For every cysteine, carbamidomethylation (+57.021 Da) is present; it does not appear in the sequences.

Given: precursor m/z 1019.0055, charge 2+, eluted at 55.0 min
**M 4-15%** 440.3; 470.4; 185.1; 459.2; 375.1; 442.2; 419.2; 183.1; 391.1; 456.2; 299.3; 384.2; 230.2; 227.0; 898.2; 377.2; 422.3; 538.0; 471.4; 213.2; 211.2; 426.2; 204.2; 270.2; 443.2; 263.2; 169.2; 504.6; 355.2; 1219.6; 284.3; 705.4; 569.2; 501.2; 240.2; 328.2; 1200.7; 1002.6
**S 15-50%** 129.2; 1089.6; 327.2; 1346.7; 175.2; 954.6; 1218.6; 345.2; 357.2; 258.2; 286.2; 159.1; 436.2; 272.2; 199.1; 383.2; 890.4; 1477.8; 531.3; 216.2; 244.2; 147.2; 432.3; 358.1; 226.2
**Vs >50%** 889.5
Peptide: SKENTMQESLPSGIVNFR
Posterior probability: 99%
Monoisotopic mass: 2035.9997 Da; Explained intensity: 41%; Bonds covered: 12 of 17; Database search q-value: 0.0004; Source protein: Telomere-associated protein RIF1 (RIF1, Q5UIP0); Protein's organism: Homo sapiens; Order taken from the database: S1-K2, P11-S12, G13-V15, N16-F17
Fragment ions:
y1+	175.2
b2-NH3+	199.1
b2+	216.2
b3-H2O+	327.2
b3+	345.2
y3-NH3+	419.2
y3+	436.2
b4-NH3+	442.2
b4+	459.2
y6+	705.4
y8+	889.5
y8+ 13C	890.4
y9+	1002.6
y10+	1089.6
y11-H2O+	1200.7
y11+	1218.6
y11+ 13C	1219.6
y12+	1346.7
y13+	1477.8

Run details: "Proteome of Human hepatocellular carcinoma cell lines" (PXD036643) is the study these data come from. Sample origin: Homo sapiens. The sample: run type: fraction series; strain: HCCLM3; material: cultured cells; health: hepatocellular carcinoma; medium: DMEM with 10% fetal bovine serum; extract: whole-cell lysate tryptic peptides, high-pH reversed-phase fractionated; fraction: 5. Proteolysis was carried out with trypsin. These are HCD spectra acquired on Q Exactive HF. Fragments were measured at unit resolution, so match them within 0.5 m/z.